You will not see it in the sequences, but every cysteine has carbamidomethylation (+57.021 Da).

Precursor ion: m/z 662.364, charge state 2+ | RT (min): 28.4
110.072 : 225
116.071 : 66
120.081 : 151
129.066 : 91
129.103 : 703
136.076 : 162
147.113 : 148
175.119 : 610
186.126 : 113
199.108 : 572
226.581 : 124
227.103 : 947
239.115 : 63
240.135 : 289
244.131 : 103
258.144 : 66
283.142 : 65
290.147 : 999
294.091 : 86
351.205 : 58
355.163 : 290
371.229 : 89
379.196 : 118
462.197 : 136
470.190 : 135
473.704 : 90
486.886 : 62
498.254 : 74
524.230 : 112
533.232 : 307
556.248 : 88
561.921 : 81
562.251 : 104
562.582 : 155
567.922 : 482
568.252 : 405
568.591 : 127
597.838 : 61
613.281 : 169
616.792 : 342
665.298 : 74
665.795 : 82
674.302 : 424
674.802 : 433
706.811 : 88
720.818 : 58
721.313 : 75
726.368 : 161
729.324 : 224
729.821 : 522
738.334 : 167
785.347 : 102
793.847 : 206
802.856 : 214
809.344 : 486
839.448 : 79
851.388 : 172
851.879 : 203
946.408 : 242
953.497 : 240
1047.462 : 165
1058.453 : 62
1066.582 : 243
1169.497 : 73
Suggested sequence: EKLNLIDSTYK (confidence 90%)
Bond coverage: 8 of 10 | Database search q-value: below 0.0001 | Source protein: ATP synthase subunit b, chloroplastic (atpF, A0A8F5Z9Q2) | Residues: 106-116 | Neutral mass: 1322.713 Da | Order not shown by the fragments: S8-Y10
Assignments: 129.103 [y1-H2O+], 136.076 [imm Y], 147.113 [y1+], 240.135 [b2-H2O+], 258.144 [b2+], 371.229 [b3+], 498.254 [y4+], 597.838 [y10++], 613.281 [y5+], 726.368 [y6+], 839.448 [y7+], 953.497 [y8+], 1066.582 [y9+]

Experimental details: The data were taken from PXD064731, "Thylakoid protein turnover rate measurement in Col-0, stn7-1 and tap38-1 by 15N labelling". Species sampled: Arabidopsis thaliana. Thylakoid proteins reduced (TCEP), alkylated (iodoacetamide), trypsin in-solution digest, C18 desalting; nano-LC (Ultimate 3000, PepMap C18) on Orbitrap Exploris 240 with a long acetonitrile gradient; 15N metabolic labelling for turnover. Sample details: strain: Col-0; genotype: wild type; treatment: 15N metabolic labelling. Digestion enzyme: trypsin. Instrument = Orbitrap Exploris 240; fragmentation = HCD.